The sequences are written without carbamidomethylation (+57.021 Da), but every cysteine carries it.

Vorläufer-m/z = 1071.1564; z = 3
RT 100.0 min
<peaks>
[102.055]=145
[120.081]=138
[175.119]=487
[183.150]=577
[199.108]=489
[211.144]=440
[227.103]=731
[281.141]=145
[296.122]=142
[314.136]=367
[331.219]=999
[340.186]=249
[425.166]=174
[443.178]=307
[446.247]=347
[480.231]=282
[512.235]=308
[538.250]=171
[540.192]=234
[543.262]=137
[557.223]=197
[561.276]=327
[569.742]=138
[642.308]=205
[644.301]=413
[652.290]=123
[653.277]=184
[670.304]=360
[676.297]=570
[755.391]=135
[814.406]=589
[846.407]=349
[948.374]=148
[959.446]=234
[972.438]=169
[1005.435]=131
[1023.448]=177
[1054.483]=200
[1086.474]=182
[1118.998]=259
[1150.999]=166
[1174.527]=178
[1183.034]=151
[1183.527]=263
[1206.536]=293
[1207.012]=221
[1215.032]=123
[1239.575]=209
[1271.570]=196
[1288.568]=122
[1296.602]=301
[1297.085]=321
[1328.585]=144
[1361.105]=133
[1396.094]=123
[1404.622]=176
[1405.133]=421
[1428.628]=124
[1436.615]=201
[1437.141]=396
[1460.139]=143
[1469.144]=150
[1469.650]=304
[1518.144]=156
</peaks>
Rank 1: LPESENLQEFW(diox)DNLIGGVDM(ox)VTDDDRR
Probability correct: 85%
Alternative assignments: none of these - 15%
Mass error: +1.9 ppm
Share of listed intensity explained: 73%
Bonds covered: 15 of 26
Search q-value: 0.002
Protein: Fatty acid synthase (FASN, P49327)
Protein positions: 13-39
Precursor neutral mass: 3210.447 Da
Stretches of unproven order: L1-P2, S4-E5, F10-D12, N13-V18, M20-T22
Identified fragments:
<peaks>
[102.055]=145 = Imm-E
[120.081]=138 = Imm-F
[175.119]=487 = y1
[183.150]=577 = a2
[199.108]=489 = internal PE-CO
[211.144]=440 = b2
[227.103]=731 = internal PE
[281.141]=145 = y4++
[296.122]=142 = internal PES-H2O
[314.136]=367 = internal PES
[331.219]=999 = y2
[340.186]=249 = b3
[425.166]=174 = n/a
[443.178]=307 = internal PESE
[446.247]=347 = y3
[480.231]=282 = y8-CH4SO++
[512.235]=308 = y8++
[538.250]=171 = b5-H2O
[540.192]=234 = n/a
[543.262]=137 = y4-H2O
[557.223]=197 = internal PESEN
[561.276]=327 = y4
[569.742]=138 = y9++
[642.308]=205 = a6
[644.301]=413 = n/a
[652.290]=123 = b6-H2O
[653.277]=184 = b6-NH3
[670.304]=360 = b6
[676.297]=570 = y5
[755.391]=135 = n/a
[814.406]=589 = y15-CH4SO++
[846.407]=349 = y15++
[948.374]=148 = n/a
[959.446]=234 = y8-CH4SO
[972.438]=169 = n/a
[1005.435]=131 = y8-H2O
[1023.448]=177 = y8
[1054.483]=200 = y18-CH4SO++
[1086.474]=182 = y18++
[1118.998]=259 = n/a
[1150.999]=166 = y19++
[1174.527]=178 = n/a
[1183.034]=151 = y20-CH4SO++
[1183.527]=263 = y20-CH4SO++ iso1
[1206.536]=293 = y20-NH3++
[1207.012]=221 = n/a
[1215.032]=123 = y20++
[1239.575]=209 = y21-CH4SO++
[1271.570]=196 = y21++
[1288.568]=122 = n/a
[1296.602]=301 = y22-CH4SO++
[1297.085]=321 = n/a
[1328.585]=144 = y22++
[1361.105]=133 = n/a
[1396.094]=123 = n/a
[1404.622]=176 = n/a
[1405.133]=421 = n/a
[1428.628]=124 = n/a
[1436.615]=201 = y24++
[1437.141]=396 = n/a
[1460.139]=143 = n/a
[1469.144]=150 = n/a
[1469.650]=304 = n/a
[1518.144]=156 = n/a
</peaks>

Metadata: In terms of species, the sample is from Homo sapiens. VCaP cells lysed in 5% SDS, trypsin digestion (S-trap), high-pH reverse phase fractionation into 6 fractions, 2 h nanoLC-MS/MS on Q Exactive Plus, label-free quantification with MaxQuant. The proteins underwent trypsin digestion. Instrument: Q Exactive Plus; fragmentation: HCD.